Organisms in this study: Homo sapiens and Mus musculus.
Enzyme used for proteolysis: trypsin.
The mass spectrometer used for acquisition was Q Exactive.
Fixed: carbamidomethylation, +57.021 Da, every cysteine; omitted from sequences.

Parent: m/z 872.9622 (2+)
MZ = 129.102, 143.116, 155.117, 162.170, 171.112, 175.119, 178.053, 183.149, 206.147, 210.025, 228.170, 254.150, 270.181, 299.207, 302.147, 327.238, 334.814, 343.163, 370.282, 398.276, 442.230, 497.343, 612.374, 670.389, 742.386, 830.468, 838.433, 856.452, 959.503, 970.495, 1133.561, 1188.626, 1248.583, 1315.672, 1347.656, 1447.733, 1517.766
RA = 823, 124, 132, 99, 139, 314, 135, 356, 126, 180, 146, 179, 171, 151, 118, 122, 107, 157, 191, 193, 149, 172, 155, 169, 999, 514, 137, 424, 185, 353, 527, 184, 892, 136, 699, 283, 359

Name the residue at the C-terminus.
Arginine (R).

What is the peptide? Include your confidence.
  KVAVVDYVEPSPQGTR	0.99

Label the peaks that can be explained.
171.112 → internal VA
175.119 → y1
228.170 → b2
270.181 → internal VAV
299.207 → b3
370.282 → a4
398.276 → b4
497.343 → b5
612.374 → b6
742.386 → y7
970.495 → y9
1133.561 → y10
1248.583 → y11
1347.656 → y12
1517.766 → y14

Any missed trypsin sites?
Number missed: 1, directly after K1.